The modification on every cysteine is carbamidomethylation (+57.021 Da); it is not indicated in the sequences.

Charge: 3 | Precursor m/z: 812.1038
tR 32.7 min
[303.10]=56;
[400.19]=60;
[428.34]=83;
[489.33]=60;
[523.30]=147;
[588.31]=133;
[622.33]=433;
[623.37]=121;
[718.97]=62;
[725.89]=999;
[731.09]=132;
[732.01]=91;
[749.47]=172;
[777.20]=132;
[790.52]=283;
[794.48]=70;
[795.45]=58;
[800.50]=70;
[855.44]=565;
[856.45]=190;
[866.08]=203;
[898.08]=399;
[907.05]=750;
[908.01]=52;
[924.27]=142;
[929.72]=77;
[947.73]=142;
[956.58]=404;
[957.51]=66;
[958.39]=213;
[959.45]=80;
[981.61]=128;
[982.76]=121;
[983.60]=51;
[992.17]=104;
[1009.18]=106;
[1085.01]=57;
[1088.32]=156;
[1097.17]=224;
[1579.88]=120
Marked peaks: y2 +QR 303.10, y4 +AD 489.33, y5 +V 588.31, y8 +PGI 855.44, y8^2+ 428.34, y16^2+ 794.48, y19^2+ +PAG 907.05, y21^2+ +AV 992.17, y23^2+ +PL 1097.17, b6 523.30, b7 +V 622.33, b9 +PA 790.52, b18 1579.88, b21^2+ +PGI 924.27, b23^2+ +VA 1009.18, y3-18 400.19, y19-18^2+ 898.08, y20-18^2+ 947.73, y23-18^2+ 1088.32, b17-18^2+ 731.09, y9 or y20^2+ 956.58, b7 isotope 623.37, y8 isotope 856.45
Sequence: GLAPLAVPAGSVATDSATPGIVADQR
Match confidence: 0.90
Competing matches: nothing close
Elemental formula: C105H176N30O36
Monoisotopic mass: 2433.2864 Da
Mass error: +1.3 ppm
Bond coverage: 11 of 25
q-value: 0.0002
Taxon: Mycobacterium tuberculosis
Stretches of unproven order: G1-A3, P4-L5, P8-A9, S11-T18, P19-I21, Q25-R26

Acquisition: Sample from Mycobacterium tuberculosis variant bovis BCG. Recorded for this sample: strain: BCG; material: membrane vesicles; extract: SDS-PAGE in-gel tryptic digest. Peptides were generated by digestion with trypsin. Measured on LTQ Orbitrap Velos Pro. Low-resolution MS/MS; allow 0.5 m/z on fragment masses.